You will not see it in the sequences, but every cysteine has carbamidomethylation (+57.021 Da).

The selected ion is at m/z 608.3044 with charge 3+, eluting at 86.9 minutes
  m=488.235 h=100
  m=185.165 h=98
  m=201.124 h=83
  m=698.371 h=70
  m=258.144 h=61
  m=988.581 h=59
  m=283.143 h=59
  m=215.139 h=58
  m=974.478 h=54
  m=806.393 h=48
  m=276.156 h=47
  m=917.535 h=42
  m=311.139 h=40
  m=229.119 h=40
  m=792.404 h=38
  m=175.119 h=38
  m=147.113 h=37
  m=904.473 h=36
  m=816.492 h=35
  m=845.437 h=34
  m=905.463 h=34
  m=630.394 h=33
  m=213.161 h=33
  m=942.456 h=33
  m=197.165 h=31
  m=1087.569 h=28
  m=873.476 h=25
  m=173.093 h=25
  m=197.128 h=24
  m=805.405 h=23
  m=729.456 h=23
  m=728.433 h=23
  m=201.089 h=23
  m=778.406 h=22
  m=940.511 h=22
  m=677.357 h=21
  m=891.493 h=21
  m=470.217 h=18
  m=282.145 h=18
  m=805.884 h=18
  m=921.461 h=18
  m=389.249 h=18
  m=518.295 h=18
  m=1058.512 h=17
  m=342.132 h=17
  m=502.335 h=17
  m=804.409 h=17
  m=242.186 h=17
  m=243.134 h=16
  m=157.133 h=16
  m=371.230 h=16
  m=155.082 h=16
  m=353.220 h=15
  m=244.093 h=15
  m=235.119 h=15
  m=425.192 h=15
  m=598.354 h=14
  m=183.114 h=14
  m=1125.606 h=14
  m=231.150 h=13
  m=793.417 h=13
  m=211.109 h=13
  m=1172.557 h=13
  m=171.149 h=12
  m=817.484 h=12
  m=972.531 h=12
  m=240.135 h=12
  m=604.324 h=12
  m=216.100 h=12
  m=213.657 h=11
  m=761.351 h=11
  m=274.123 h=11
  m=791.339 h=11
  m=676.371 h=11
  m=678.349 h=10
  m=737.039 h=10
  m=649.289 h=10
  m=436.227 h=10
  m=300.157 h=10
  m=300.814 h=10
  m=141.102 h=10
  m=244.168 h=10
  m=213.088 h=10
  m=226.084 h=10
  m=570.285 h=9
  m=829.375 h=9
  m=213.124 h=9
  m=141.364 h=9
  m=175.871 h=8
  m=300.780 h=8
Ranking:
* IVVSDHNHEGWLNFR, probability 90%
Molecular formula: C82H119N25O23
Precursor error: +0.2 ppm
Share of listed intensity explained: 13%
Bonds covered: 7 of 14
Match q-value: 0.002
Measured neutral mass: 1821.891 Da
Peaks accounted for: y1 at 175.12, y3 at 436.23, y6 at 792.40, y7 at 921.46, y8 at 1058.51, y9 at 1172.56, y13 2+ at 805.88, b2 at 213.16, a2 at 185.17
Another precursor seems to contribute: EVATSVQLTLR, 2+, precursor 608.85. Ions: b2 at 229.12, b3 at 300.16, y3 at 389.25, b5 at 488.24, y4 at 502.34, y5 at 630.39, y6 at 729.46, y7 at 816.49, y8 at 917.54, y9 at 988.58

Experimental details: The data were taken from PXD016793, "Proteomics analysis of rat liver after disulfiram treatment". Source species: Rattus norvegicus. Liver homogenized in sodium deoxycholate buffer, reduced/alkylated (TCEP, chloroacetamide), trypsin digested, SDB-RPS StageTip cleanup; nanoLC C18 120 min gradient, Q Exactive HF-X DDA top20 HCD positive mode; MaxQuant LFQ. Recorded for this sample: strain: Sprague-Dawley; material: liver; treatment: disulfiram; dose: 100 mg/kg body weight; medium: standard diet; time: 12 weeks. Proteolysis: trypsin. MS/MS fragmentation: HCD.